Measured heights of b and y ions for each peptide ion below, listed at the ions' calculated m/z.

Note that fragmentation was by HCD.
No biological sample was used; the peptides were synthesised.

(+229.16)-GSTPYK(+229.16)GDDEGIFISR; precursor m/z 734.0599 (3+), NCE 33
175.119 (I=40) y1
262.151 (I=9) y2
287.192 (I=7) b1
374.224 (I=14) b2
375.235 (I=5) y3
475.271 (I=33) b3
522.303 (I=7) y4
546.826 (I=25) b6²⁺
575.337 (I=7) b7²⁺
632.851 (I=68) b8²⁺
690.364 (I=100) b9²⁺
692.409 (I=28) y6
733.396 (I=11) y11²⁺
735.387 (I=7) b5
754.885 (I=26) b10²⁺
783.396 (I=58) b11²⁺
821.452 (I=67) y7
839.938 (I=58) b12²⁺
863.454 (I=40) y13²⁺
913.472 (I=49) b13²⁺
913.978 (I=53) y14²⁺
936.479 (I=46) y8
957.494 (I=7) y15²⁺
970.014 (I=11) b14²⁺
1013.530 (I=40) b15²⁺
1051.505 (I=4) y9
1108.527 (I=21) y10

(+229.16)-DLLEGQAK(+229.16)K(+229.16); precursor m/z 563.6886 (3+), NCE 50
345.197 (I=100) b1
376.276 (I=26) y1
402.789 (I=2) y3²⁺
458.281 (I=14) b2
495.329 (I=3) y5²⁺
559.850 (I=2) y6²⁺
571.365 (I=6) b3
672.934 (I=3) y8²⁺
700.408 (I=5) b4
733.534 (I=2) y2
757.429 (I=2) b5
804.571 (I=2) y3
885.488 (I=3) b6
956.525 (I=1) b7
989.651 (I=1) y5

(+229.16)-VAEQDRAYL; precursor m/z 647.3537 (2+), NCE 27
132.102 (I=3) y1
295.165 (I=25) y2
329.239 (I=70) b1
400.276 (I=23) b2
464.756 (I=71) b6²⁺
500.275 (I=35) b7²⁺
522.303 (I=100) y4
529.318 (I=44) b3
581.806 (I=75) b8²⁺
657.377 (I=18) b4
765.389 (I=23) y6
772.404 (I=73) b5
894.432 (I=10) y7
965.469 (I=44) y8

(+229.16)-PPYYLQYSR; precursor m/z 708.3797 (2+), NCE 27
175.119 (I=96) y1
262.151 (I=13) y2
327.223 (I=17) b1
425.214 (I=13) y3
553.273 (I=12) y4
587.339 (I=29) b3
666.357 (I=20) y5
750.402 (I=71) b4
829.420 (I=11) y6
863.486 (I=41) b5
991.545 (I=65) b6
1089.536 (I=100) y8
1154.608 (I=24) b7
1241.640 (I=29) b8

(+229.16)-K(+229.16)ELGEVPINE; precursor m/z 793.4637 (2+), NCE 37
148.060 (I=3) y1
262.103 (I=18) y2
375.187 (I=2) y3
472.240 (I=9) y4
508.313 (I=100) b5²⁺
557.847 (I=36) b6²⁺
587.428 (I=8) b1
606.374 (I=12) b7²⁺
662.916 (I=2) b8²⁺
716.471 (I=9) b2
719.937 (I=1) b9²⁺
829.555 (I=5) b3
886.576 (I=9) b4
1015.619 (I=41) b5
1114.687 (I=10) b6

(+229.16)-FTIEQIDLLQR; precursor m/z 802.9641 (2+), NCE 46
175.119 (I=88) y1
303.178 (I=17) y2
377.239 (I=63) b1
416.262 (I=12) y3
478.286 (I=76) b2
529.346 (I=100) y4
591.370 (I=48) b3
644.373 (I=9) y5
720.413 (I=63) b4
757.457 (I=4) y6
848.472 (I=39) b5
885.515 (I=8) y7
961.556 (I=4) b6
1014.558 (I=6) y8
1076.583 (I=27) b7
1127.642 (I=3) y9
1228.690 (I=4) y10

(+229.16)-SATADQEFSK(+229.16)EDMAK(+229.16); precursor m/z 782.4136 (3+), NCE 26
376.276 (I=33) y1
578.353 (I=67) y3
675.351 (I=67) b5
707.394 (I=33) y8²⁺
826.930 (I=33) b11²⁺
835.945 (I=83) y10²⁺
884.444 (I=100) b12²⁺
1015.019 (I=17) y14²⁺

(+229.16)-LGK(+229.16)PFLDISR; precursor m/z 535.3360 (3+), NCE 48
175.119 (I=82) y1
262.151 (I=17) y2
343.254 (I=23) b1
375.235 (I=100) y3
379.270 (I=39) b3²⁺
400.276 (I=15) b2
427.797 (I=2) b4²⁺
490.262 (I=10) y4
501.331 (I=20) b5²⁺
557.873 (I=5) b6²⁺
603.346 (I=4) y5
615.387 (I=31) b7²⁺
631.377 (I=4) y9²⁺
750.414 (I=4) y6
847.467 (I=18) y7